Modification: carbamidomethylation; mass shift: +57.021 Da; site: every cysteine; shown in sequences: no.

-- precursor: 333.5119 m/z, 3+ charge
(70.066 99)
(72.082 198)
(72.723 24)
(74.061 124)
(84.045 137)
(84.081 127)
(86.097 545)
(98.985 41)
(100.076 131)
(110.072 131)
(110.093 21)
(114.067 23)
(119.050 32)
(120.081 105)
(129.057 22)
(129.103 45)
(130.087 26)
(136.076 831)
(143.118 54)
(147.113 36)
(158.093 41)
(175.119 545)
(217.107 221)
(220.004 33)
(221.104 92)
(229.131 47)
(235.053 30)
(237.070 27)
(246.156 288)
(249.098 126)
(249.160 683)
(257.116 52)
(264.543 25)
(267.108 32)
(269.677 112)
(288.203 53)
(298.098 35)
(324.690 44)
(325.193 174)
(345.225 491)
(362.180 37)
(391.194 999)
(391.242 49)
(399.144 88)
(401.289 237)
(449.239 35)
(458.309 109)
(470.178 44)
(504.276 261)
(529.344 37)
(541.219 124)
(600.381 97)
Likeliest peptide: TCHAAIVAR 99%
Precursor error: +1.1 ppm | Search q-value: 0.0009 | Species: Helicobacter pylori
Peak assignments: 72.082 imm. V | 74.061 a1 | 86.097 imm. L/I | 110.072 imm. H | 158.093 y1-NH3 | 175.119 y1 | 229.131 y2-NH3 | 246.156 y2 | 345.225 y3 | 399.144 b3 | 449.239 y8²⁺ | 458.309 y4 | 470.178 b4 | 529.344 y5 | 541.219 b5 | 600.381 y6

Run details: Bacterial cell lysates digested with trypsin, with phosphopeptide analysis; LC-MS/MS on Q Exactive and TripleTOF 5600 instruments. Conditions of this sample: organism: Helicobacter pylori. For digestion, trypsin was used.